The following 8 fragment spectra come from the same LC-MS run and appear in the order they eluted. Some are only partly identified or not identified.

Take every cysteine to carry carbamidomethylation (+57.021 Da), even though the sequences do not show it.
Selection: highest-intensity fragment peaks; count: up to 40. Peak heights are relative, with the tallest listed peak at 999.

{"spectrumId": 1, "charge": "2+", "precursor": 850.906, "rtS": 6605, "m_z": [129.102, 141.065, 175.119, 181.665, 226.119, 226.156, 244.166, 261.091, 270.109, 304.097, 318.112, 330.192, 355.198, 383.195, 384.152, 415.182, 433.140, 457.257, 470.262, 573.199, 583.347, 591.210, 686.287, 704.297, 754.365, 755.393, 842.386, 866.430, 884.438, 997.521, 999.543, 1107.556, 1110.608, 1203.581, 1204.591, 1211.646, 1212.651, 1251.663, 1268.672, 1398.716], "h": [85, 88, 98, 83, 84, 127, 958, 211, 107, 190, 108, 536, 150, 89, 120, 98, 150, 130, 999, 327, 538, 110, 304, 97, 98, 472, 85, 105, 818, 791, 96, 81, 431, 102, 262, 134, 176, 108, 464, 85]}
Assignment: N[+0.9840]GMEGTLIEGDLPEPK (prob. 98%)
Modifications: deamidation on N1
Intensity explained: 79%
Bonds covered: 10 of 15
Residues the ladder does not order: N1-M3, G10-D11, P13-E14, P15-K16
Fragment annotation: y2 at 244.166, y4 at 470.262, y5 at 583.347, y7 at 755.393, y8 at 884.438, y9 at 997.521, y10 at 1110.608, y11 at 1211.646, y12 at 1268.672, b3 at 304.097, b4 at 433.140, b6 at 591.210, b7 at 704.297, y1-18 at 129.102, y2-18 at 226.156, y3-18 at 355.198, y8-18 at 866.430, b6-18 at 573.199, b7-18 at 686.287, ME internal at 261.091, GME internal at 318.112, GDLP internal at 383.195, IEGD internal at 415.182, y11 M+1 at 1212.651

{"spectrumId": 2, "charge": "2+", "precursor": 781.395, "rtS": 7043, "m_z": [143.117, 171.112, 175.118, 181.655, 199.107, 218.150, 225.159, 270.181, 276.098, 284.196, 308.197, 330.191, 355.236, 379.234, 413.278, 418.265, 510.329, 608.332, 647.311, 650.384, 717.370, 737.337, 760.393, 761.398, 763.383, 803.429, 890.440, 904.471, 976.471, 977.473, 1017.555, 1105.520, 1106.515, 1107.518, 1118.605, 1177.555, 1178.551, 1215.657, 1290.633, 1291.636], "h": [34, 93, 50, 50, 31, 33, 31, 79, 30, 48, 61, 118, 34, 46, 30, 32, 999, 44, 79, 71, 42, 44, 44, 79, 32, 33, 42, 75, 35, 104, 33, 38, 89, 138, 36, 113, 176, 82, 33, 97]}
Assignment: W[+31.9898]GAPTITNDGVSIAK (prob. 40%)
Fragment annotation: y2 at 218.150, y4 at 418.265, y8 at 803.429, y9 at 904.471, y10 at 1017.555, y11 at 1118.605, y12 at 1215.657, y12^2+ at 608.332, b2 at 276.098

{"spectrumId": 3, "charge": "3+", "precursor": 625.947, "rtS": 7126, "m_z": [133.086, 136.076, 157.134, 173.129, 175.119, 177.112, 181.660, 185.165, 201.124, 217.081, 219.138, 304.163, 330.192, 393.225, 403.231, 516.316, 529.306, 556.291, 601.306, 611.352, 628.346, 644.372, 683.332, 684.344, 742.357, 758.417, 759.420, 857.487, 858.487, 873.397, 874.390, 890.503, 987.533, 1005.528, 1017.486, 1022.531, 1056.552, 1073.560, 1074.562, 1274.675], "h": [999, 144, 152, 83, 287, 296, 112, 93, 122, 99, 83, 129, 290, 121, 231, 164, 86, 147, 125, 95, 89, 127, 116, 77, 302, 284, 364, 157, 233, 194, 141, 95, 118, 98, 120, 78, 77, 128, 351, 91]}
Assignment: ISTEEANEQMDAYFAR selected as M+1 (prob. 90%)
Modifications: none
Intensity explained: 22%
Bonds covered: 7 of 15
Residues the ladder does not order: I1-S2, T3-E8, D11-A12, F14-A15
Fragment annotation: y1 at 175.119, y3 at 393.225, y4 at 556.291, y6 at 742.357, y7 at 873.397, b2 at 201.124, b8 at 874.390, a2 at 173.129, imm(Y) at 136.076

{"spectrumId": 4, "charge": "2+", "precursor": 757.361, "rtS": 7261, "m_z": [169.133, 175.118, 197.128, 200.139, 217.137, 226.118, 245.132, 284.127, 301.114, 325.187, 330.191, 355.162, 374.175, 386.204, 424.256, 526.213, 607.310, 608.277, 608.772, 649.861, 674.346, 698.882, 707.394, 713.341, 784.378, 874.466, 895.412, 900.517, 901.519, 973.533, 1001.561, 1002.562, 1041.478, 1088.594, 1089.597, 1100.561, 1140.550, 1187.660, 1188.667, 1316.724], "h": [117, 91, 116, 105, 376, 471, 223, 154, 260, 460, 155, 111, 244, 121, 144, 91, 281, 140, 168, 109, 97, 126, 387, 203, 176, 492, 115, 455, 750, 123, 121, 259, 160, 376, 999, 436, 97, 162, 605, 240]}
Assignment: MLEVEQAGIQMAGH (prob. 90%)
Modifications: none
Intensity explained: 16%
Bonds covered: 5 of 13
Cleavage: one end was not made by the enzyme
Residues the ladder does not order: M1-L2, E5-Q6, G8-H14
Fragment annotation: y7 at 713.341, y8 at 784.378, y10 at 1041.478, y11 at 1140.550, b2 at 245.132, b3 at 374.175, y5-17 at 526.213, y9-17 at 895.412, a2 at 217.137

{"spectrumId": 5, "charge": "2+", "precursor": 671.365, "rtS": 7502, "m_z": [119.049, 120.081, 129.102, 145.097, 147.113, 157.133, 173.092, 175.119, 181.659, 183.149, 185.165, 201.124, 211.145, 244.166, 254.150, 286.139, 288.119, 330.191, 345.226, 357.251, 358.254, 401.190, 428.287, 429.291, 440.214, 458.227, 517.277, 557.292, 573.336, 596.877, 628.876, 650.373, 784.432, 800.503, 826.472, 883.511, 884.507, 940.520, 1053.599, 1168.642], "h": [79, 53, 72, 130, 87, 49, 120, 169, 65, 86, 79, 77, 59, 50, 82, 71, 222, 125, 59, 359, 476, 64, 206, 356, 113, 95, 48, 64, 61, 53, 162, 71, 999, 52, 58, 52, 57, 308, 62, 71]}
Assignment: TADLGVPAVNLDR selected as M+1 (prob. 99%)
Modifications: none
Intensity explained: 48%
Bonds covered: 7 of 12
Residues the ladder does not order: T1-A2, P7-V9, N10-D12
Fragment annotation: y1 at 175.119, y4 at 517.277, y7 at 784.432, y8 at 883.511, y9 at 940.520, y10 at 1053.599, y11 at 1168.642, b2 at 173.092, b3 at 288.119, b5 at 458.227, b6 at 557.292, b5-18 at 440.214, a2 at 145.097, GVP internal at 254.150, DLG internal at 286.139, y8 M+1 at 884.507

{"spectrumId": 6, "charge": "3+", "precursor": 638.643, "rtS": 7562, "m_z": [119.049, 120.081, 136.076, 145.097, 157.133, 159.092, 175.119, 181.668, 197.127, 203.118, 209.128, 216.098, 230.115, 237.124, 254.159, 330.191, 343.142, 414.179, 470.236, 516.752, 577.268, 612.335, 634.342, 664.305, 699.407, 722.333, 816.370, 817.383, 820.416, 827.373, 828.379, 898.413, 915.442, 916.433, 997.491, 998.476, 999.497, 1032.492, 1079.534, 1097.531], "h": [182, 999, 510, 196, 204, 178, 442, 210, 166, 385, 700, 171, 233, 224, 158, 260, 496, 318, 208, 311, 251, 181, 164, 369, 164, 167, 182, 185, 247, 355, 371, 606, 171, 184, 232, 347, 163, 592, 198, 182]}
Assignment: TAGITDEQVVAYSWTDR selected as M+2 (prob. 99%)
Modifications: none
Intensity explained: 36%
Bonds covered: 8 of 16
Residues the ladder does not order: T1-G3, I4-Q8, W14-D16
Fragment annotation: y1 at 175.119, y4 at 577.268, y5 at 664.305, y6 at 827.373, y7 at 898.413, y8 at 997.491, b3 at 230.115, b8 at 816.370, b9 at 915.442, y9-17 at 1079.534, a2 at 145.097, imm(Y) at 136.076, imm(W) at 159.092, y6 M+1 at 828.379

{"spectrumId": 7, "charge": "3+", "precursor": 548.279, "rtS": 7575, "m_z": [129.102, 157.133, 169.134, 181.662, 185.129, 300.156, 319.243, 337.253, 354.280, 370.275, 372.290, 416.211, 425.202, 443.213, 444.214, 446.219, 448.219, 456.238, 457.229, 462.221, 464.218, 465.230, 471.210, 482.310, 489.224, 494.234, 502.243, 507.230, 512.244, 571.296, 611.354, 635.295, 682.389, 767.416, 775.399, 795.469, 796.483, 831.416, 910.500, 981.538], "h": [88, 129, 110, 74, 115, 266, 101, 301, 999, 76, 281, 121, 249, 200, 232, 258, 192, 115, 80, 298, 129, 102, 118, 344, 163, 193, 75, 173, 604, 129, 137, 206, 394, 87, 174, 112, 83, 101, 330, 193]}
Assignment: GPGQMLGGLPVGQM[+15.9949]GAR selected as M+1 (prob. 60%)
Fragment annotation: y6 at 635.295, y8 at 831.416, y8^2+ at 416.211, b5 at 471.210, y6-64 at 571.296, y8-64 at 767.416

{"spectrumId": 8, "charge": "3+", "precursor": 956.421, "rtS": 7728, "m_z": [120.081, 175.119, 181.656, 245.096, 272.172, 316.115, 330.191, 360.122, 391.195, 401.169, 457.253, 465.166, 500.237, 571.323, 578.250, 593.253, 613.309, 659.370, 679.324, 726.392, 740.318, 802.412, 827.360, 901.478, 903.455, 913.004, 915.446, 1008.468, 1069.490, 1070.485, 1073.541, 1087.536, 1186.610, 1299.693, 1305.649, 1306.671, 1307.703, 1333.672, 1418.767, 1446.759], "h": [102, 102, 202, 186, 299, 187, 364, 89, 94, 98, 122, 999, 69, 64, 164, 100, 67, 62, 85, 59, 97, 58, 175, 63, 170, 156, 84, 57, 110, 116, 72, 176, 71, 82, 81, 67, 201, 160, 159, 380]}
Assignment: DEALALQGSGFDFSNDEIESFSDTDR selected as M+2 (prob. 90%)
Modifications: none
Intensity explained: 23%
Bonds covered: 9 of 25
Residues the ladder does not order: D1-A3, L4-A5, Q7-E17, I18-E19, S22-D23, T24-D25
Fragment annotation: y1 at 175.119, y3 at 391.195, y5 at 593.253, y6 at 740.318, y7 at 827.360, y9 at 1069.490, b3 at 316.115, b5 at 500.237, b6 at 613.309, y4-17^2+ at 245.096, imm(F) at 120.081, y9 M+1 at 1070.485

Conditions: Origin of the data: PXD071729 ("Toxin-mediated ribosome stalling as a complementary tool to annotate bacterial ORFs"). Species of origin: Mycobacterium tuberculosis H37Rv. Protease for the digest: trypsin. The spectra were recorded on Orbitrap Eclipse.